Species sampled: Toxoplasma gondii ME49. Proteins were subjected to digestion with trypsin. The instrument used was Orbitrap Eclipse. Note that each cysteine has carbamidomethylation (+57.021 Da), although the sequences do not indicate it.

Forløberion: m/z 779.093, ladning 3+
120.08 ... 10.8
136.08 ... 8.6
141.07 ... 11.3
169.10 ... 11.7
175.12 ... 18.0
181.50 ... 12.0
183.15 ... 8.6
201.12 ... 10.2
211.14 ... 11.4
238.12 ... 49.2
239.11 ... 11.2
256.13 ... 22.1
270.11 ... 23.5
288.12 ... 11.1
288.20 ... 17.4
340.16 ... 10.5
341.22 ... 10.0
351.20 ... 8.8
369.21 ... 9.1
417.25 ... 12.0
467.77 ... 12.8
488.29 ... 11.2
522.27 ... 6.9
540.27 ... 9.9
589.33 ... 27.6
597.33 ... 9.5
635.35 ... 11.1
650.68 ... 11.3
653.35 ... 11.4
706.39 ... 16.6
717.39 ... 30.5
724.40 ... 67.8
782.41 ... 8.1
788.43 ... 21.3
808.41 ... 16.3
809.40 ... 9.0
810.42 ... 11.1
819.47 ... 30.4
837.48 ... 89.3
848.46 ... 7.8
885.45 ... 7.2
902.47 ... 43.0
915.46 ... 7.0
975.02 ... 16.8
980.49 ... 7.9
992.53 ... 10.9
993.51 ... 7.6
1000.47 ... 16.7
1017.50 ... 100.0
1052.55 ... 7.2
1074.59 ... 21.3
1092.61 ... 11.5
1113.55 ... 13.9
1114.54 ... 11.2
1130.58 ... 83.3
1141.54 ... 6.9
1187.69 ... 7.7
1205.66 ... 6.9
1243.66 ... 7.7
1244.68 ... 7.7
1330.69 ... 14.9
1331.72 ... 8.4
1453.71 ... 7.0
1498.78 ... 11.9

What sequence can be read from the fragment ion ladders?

Neutral mass 2334.257 Da (precursor m/z 779.093, 3+).

y series, read from the C-terminus, starting from water plus a proton (19.018):
y1 175.12: +156.10 = R
y2 288.20: +113.08 = L/I
y3 417.25: +129.05 = E
y4 488.29: +71.04 = A
y5 589.33: +101.04 = T
y6 717.39: +128.06 = Q
y7 788.43: +71.04 = A
y8 902.47: +114.04 = N
y9 1017.50: +115.03 = D
y10 1130.58: +113.08 = L/I
y11 1243.66: +113.08 = L/I
y12 1330.69: +87.03 = S
y14 1498.78: +168.09 = possibly A + P (order not shown)
Mass difference, last y ion to MH+: 836.48 = residues left unassigned

Take a proton (1.007) as the start and read the b series from the N-terminus:
b2 239.11: +238.10 = possibly H + T (order not shown)
b3 340.16: +101.05 = T
b5 540.27: +200.11 = possibly L/I + S, or T + V (order not shown)
b7 724.40: +184.13 = possibly A + L/I (order not shown)
b8 837.48: +113.08 = L/I
b? 1092.61: +255.13 = residues left unassigned

Together the steps give (238.10 Da)T(200.11 Da)(184.13 Da)L(168.09 Da)SLLDNAQTAELR, with each open stretch written as its mass. Any L could be I.

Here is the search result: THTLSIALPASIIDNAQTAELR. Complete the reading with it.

- TH: calculated 238.107, observed 238.10
- LS: calculated 200.116, observed 200.11
- IA: calculated 184.121, observed 184.13
- PA: calculated 168.090, observed 168.09
Its calculated mass is 2334.254 Da, and the precursor gives 2334.257.

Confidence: very strong, 99%
Peaks accounted for: 169.10 internal-PA, 175.12 y1, 183.15 internal-LP-CO, 201.12 internal-LS, 211.14 internal-LP, 238.12 internal-PAS-H2O, 239.11 b2, 256.13 internal-PAS, 288.20 y2, 340.16 b3, 369.21 internal-LPAS, 417.25 y3, 467.77 b9++, 488.29 y4, 522.27 b5-H2O, 540.27 b5, 589.33 y5, 597.33 internal-PASIID, 635.35 b6-H2O, 706.39 b7-H2O, 717.39 y6, 724.40 b7, 788.43 y7, 819.47 b8-H2O, 837.48 b8, 885.45 y8-NH3, 902.47 y8, 1000.47 y9-NH3, 1017.50 y9, 1074.59 b11-H2O, 1092.61 b11, 1113.55 y10-NH3, 1130.58 y10, 1187.69 b12-H2O, 1243.66 y11, 1330.69 y12, 1498.78 y14